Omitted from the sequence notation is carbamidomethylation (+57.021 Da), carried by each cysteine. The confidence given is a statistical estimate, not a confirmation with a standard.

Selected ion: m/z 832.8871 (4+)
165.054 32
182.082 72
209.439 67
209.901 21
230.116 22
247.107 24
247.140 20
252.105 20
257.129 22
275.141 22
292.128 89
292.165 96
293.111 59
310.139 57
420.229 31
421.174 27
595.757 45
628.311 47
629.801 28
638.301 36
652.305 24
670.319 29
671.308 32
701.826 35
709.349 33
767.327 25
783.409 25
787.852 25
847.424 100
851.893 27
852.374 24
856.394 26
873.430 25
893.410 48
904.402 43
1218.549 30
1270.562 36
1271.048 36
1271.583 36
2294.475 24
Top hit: YKQESSESHNIVITEHEVAQDDHLTQQY, very high
Modifications: none; Chemical formula: C142H214N40O53; Error: -2.6 ppm; Intensity explained: 52%; Bonds covered: 15 of 27; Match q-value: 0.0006; Protein match: Semenogelin-2 (SEMG2, Q02383); Protein positions: 546-573; Cleavage: one end was not made by the enzyme; Stretches of unproven order: Y1-K2, S5-E7, S8-N10, I13-E15, A19-D21, H23-Q26
Marked peaks: b2 = 292.165, y2-H2O = 292.128, y1 = 182.082, y2-NH3 = 293.111, y2 = 310.139, b16 3+ = 628.311, b10 2+ = 595.757, y7 = 904.402, b22 2+ = 1270.562, b12 2+ = 701.826, b17 3+ = 671.308, b3 = 420.229, y10 = 1218.549, y3-NH3 = 421.174, b15 2+ = 873.430, b7 = 852.374, b11 2+ = 652.305, b4 2+ = 275.141

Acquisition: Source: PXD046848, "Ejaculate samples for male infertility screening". The biological source of the sample is Homo sapiens. Sample conditions: material: spermatozoa; clinical group: healthy normozoospermic fertile. Proteins were digested with trypsin. The measurements were made on Q Exactive HF.